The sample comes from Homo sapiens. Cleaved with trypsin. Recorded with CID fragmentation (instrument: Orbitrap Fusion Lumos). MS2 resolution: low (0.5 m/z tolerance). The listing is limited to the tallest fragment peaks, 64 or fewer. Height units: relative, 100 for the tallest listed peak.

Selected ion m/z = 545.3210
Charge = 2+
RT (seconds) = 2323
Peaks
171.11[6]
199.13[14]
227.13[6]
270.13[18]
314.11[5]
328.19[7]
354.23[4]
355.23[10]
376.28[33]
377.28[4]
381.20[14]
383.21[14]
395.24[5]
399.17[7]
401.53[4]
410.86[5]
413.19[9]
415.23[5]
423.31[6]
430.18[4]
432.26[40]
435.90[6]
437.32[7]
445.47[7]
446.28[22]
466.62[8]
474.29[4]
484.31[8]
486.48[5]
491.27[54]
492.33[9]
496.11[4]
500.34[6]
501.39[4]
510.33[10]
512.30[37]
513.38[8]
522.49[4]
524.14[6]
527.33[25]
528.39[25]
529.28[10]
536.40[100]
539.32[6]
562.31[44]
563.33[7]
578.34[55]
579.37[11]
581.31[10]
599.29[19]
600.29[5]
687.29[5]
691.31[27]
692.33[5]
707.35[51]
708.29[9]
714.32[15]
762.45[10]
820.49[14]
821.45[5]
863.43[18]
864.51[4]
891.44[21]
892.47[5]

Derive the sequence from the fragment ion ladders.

The neutral mass of the precursor (m/z 545.3210, 2+) is 1088.627 Da.

y series, reading in from the C-terminus, initial value water plus a proton (19.018):
y1 376.28: +357.26 = K(+229.16)
y2 491.27: +114.99 = D
y3 578.34: +87.07 = S
y4 707.35: +129.01 = E
y5 820.49: +113.14 = L/I
y6 891.44: +70.95 = A
Spacing between the final y ion and MH+: 198.19 = a gap (could be P + T, or V + V, in either order)

We read the b series from the N-terminus, starting from a proton (1.007):
b2 199.13: +198.12 = a gap (could be P + T, or V + V, in either order)
b3 270.13: +71.00 = A
b4 383.21: +113.08 = L/I
b5 512.30: +129.09 = E
b6 599.29: +86.99 = S
b7 714.32: +115.03 = D
Gap from the last b ion to MH+ - H2O: 357.30 = K(+229.16)

What the steps support is [198.12 Da]ALESDK[TMT6plex]; they leave the rest open. L = Leu or Ile.

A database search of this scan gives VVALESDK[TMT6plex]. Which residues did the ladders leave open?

Gap 198.12 -> VV (198.137)
Calculated mass 1088.628 Da; observed 1088.627 Da.

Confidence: 99%
Assigned peaks: a2 = 171.11; b2 = 199.13; b3 = 270.13; y4^2 = 354.23; a4 = 355.23; y1 = 376.28; y1+i = 377.28; b4 = 383.21; y5^2 = 410.86; y6^2 = 446.28; y2-NH3 = 474.29; a5 = 484.31; y2 = 491.27; y2+i = 492.33; b5 = 512.30; b5+i = 513.38; prec-H2O^2 = 536.40; y3 = 578.34; y3+i = 579.37; b6-H2O = 581.31; b6 = 599.29; b6+i = 600.29; y4 = 707.35; y4+i = 708.29; b7 = 714.32; y5 = 820.49; y5+i = 821.45; y6 = 891.44; y6+i = 892.47